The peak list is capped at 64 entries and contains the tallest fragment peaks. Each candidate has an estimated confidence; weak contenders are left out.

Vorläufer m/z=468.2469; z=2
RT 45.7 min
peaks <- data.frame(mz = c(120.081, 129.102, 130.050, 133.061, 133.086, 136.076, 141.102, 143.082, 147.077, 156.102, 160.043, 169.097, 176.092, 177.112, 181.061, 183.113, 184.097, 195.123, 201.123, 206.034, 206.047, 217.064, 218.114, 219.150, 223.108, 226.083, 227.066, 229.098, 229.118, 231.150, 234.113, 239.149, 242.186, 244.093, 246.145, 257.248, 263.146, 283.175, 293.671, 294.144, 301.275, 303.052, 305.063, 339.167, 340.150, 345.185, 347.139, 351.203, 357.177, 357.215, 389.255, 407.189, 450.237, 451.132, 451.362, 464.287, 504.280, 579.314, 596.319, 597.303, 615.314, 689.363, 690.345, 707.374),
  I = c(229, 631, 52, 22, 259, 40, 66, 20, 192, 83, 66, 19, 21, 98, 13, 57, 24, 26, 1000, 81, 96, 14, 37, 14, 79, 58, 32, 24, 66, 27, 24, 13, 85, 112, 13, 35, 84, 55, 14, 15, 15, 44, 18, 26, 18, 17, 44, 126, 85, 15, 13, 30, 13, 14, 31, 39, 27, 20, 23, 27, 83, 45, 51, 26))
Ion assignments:
223.108	y2
351.203	y3
464.287	y4
579.314	y5
707.374	y6
229.118	b2
357.177	b3
689.363	y6-18
690.345	y6-17
345.185	y6-18^2+
339.167	b3-18
340.150	b3-17
201.123	a2
357.215	DLK internal
389.255	LKF internal
504.280	DLKF internal
120.081	imm F
Suggested sequence: DIQDLKFG 98%
Modifications: none
Precursor error: +3.5 ppm
Backbone bonds with an ion: 5 of 7
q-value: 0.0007
Protein's organism: Homo sapiens

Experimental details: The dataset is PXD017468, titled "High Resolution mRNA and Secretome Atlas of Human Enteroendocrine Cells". The analysed material came from Homo sapiens. The proteins underwent trypsin digestion. MS instrument: Q Exactive HF | fragmentation: HCD.